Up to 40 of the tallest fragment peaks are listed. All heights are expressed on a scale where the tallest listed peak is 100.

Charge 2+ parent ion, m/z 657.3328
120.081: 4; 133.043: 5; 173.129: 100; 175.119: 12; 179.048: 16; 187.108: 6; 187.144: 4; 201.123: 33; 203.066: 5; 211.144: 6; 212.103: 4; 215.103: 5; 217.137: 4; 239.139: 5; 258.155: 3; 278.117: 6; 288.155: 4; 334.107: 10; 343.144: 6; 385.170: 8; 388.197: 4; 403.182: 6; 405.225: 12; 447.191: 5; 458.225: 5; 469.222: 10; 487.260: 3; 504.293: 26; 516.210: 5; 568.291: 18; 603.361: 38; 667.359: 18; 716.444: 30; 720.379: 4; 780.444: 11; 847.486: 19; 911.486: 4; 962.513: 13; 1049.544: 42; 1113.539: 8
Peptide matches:
* SLSDMLVVFM[Oxidation]R (prob. 99%)
Mods: oxidation on M10 | Molecular formula: C57H96N14O17S2 | Monoisotopic mass: 1312.6519 Da | Error: -0.7 ppm | Backbone bonds with an ion: 8 of 10 | Precursor neutral mass: 1312.651 Da
Fragment annotation: 173.129 = a2, 1049.544 = y9-CH4SO, 603.361 = y5-CH4SO, 201.123 = b2, 716.444 = y6-CH4SO, 504.293 = y4-CH4SO, 847.486 = y7-CH4SO, 667.359 = y5, 568.291 = y4, 962.513 = y8-CH4SO, 405.225 = y3-CH4SO, 175.119 = y1, 780.444 = y6, 469.222 = y3, 334.107 = int SDM, 1113.539 = y9, 385.170 = b4-H2O, 403.182 = b4, 447.191 = int LSDM, 203.066 = int SD, 516.210 = b5-H2O, 911.486 = y7, 120.081 = imm(F), 288.155 = b3, 258.155 = y2-CH4SO

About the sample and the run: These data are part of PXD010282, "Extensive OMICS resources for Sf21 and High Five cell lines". Species in the dataset: Spodoptera frugiperda and Trichoplusia ni. Sample details: strain: Sf21; material: cells; extract: tryptic peptides, high pH reversed-phase prefractionated; method: MaxQuant Andromeda peak list, HCD FTMS. Cleaved with trypsin. The software merged each recognised isotope cluster into one peak at charge 1.